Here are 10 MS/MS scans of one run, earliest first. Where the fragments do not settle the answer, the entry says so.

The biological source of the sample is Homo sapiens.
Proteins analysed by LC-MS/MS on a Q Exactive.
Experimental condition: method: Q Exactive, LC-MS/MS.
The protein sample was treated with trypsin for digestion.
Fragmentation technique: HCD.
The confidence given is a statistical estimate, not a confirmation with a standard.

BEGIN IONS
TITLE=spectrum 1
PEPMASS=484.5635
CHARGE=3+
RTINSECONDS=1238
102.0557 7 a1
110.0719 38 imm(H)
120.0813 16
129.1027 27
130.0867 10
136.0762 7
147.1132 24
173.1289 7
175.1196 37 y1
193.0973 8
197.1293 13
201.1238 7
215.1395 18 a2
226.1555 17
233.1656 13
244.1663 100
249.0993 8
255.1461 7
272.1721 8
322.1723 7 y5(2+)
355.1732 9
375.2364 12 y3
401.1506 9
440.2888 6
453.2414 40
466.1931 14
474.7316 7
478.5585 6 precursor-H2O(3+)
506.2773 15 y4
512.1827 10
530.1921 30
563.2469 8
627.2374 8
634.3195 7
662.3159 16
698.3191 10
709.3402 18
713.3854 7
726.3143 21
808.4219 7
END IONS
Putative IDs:
  EIEHQGN(deam)HMTVR (0.60)
  EIEHQ(deam)GNHMTVR (0.30)

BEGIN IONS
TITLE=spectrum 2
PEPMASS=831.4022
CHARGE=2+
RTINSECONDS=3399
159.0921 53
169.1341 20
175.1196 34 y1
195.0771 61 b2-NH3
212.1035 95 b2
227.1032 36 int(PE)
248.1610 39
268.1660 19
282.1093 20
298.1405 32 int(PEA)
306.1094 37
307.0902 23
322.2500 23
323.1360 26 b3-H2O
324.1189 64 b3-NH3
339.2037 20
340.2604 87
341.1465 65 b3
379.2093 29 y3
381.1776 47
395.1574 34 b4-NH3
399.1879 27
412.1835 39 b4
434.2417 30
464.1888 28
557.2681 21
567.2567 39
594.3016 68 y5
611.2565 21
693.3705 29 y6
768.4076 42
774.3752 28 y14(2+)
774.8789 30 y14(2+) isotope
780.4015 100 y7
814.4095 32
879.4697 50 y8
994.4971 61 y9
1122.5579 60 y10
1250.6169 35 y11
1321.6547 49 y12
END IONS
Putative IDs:
  NPEAQQDVSVSQGFR (0.99)
Formula: C69H108N22O26
Mass error: +5.6 ppm

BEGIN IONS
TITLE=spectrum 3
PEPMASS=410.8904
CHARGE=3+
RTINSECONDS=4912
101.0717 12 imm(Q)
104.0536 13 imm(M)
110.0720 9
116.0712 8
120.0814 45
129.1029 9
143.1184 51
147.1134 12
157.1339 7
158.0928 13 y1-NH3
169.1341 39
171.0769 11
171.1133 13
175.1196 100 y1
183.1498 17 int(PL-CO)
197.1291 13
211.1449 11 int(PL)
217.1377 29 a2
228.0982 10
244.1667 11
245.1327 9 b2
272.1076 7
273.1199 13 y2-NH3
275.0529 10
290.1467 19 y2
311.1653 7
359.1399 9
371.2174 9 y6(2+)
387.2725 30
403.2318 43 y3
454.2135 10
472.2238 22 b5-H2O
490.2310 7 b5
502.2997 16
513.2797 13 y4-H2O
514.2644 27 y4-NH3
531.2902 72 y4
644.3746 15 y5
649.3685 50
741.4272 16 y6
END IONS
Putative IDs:
  IMGTSPLQIDR (0.99)
Formula: C52H91N15O17S
Mass error: +4.5 ppm

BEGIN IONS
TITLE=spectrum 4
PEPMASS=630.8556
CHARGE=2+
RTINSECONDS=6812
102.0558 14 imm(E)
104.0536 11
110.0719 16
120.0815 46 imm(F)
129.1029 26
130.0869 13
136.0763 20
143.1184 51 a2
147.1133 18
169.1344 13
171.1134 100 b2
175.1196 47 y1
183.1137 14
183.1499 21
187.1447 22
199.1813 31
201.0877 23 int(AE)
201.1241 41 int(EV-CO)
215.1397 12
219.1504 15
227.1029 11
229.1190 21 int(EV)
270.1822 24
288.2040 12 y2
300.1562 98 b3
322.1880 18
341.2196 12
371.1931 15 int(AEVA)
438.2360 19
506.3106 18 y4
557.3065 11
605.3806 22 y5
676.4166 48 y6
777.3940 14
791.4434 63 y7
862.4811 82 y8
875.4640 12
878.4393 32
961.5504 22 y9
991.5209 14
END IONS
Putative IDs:
  VAEVAN(deam)AVAFIR (0.99)
Formula: C57H93N15O17
Mass error: +7.3 ppm

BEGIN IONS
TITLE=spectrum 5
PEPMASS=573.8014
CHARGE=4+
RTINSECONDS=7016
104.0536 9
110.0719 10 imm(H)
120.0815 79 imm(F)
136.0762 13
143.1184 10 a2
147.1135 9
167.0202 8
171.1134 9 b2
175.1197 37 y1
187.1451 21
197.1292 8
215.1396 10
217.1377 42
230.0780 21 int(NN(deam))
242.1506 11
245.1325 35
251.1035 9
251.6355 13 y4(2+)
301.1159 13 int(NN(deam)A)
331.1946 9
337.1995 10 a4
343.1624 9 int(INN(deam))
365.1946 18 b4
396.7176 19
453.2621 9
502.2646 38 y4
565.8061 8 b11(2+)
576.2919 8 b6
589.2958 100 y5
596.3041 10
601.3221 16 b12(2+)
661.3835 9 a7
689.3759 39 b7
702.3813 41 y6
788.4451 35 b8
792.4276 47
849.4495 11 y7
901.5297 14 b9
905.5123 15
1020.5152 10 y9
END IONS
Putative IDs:
  VAGHPNIVINN(deam)AAGNFISPTER (0.50)
  VAGHPNIVIN(deam)NAAGNFISPTER (0.45)

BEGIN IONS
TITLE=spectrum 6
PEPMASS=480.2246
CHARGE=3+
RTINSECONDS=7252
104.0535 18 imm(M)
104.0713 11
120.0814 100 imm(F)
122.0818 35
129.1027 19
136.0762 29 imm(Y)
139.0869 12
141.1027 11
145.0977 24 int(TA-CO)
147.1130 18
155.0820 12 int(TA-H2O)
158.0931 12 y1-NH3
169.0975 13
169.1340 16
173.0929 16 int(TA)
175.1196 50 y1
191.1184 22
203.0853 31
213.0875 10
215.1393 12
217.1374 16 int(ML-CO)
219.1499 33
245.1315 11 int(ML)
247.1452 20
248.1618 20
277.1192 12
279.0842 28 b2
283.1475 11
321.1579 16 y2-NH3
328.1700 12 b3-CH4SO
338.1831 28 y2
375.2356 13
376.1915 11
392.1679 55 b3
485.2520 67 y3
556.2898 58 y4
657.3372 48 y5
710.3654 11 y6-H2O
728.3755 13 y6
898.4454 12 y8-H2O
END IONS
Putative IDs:
  M(ox)MLMSTATAFYR (0.75)
  MM(ox)LMSTATAFYR (0.25)

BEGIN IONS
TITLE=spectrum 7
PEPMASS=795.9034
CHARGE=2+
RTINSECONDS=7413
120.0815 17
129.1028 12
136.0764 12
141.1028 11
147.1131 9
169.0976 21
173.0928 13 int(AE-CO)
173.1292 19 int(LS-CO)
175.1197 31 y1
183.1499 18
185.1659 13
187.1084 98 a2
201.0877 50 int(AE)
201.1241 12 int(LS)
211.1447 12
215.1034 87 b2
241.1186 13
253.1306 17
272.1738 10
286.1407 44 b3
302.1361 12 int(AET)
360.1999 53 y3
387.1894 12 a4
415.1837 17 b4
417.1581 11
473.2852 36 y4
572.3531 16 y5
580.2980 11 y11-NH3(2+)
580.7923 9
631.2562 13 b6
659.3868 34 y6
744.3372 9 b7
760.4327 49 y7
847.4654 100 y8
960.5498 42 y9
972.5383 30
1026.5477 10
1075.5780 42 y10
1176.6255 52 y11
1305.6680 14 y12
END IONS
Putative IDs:
  N(deam)VAETDLSTSVLGQR (0.99)
Formula: C65H111N19O27
Mass error: +1.6 ppm

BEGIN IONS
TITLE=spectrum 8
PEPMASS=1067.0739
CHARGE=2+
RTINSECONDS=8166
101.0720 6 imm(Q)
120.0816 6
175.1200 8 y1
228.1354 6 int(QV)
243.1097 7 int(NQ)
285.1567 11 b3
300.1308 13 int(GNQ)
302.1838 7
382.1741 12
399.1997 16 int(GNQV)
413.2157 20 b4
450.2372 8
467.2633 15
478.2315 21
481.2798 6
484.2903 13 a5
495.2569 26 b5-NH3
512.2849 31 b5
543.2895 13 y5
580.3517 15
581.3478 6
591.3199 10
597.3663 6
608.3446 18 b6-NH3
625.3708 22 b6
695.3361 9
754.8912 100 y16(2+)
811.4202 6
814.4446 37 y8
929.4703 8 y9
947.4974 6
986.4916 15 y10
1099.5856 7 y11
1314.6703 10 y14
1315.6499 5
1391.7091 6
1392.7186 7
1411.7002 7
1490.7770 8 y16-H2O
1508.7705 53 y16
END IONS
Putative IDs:
  IGNQVLPPGASLGN(deam)GLTPEAAR (0.99)
Formula: C92H153N27O31
Mass error: +5.0 ppm

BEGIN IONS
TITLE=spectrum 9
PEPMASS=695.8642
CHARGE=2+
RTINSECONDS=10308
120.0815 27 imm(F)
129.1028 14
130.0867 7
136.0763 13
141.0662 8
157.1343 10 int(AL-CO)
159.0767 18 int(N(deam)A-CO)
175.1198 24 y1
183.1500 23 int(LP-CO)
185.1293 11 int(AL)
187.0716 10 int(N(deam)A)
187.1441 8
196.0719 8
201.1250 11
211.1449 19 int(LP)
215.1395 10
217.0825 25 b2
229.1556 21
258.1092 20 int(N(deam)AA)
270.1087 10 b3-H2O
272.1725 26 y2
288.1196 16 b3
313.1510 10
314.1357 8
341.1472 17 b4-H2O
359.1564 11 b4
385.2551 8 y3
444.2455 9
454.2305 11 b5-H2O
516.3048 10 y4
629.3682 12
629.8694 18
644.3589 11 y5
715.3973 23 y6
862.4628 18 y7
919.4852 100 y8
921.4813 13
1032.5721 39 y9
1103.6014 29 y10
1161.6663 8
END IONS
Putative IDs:
  TN(deam)AALGFAQMLPR (0.99)
Formula: C61H99N17O18S
Mass error: +4.6 ppm

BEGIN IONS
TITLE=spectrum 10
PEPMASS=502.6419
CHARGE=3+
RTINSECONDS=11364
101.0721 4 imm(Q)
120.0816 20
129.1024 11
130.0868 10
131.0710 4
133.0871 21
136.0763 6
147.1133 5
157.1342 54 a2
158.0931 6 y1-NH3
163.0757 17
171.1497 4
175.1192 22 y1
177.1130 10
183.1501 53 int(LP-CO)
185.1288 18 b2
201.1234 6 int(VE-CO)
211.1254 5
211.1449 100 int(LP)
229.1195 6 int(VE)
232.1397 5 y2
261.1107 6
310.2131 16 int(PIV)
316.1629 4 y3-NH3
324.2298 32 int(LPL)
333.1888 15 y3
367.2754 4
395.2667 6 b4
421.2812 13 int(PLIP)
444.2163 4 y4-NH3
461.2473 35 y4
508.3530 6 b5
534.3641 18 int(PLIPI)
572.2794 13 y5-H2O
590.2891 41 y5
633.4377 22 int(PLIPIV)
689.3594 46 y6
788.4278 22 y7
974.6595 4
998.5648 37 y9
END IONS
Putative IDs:
  ALPLIPIVVEQTGR (0.99)
Formula: C69H120N18O19
Mass error: +4.1 ppm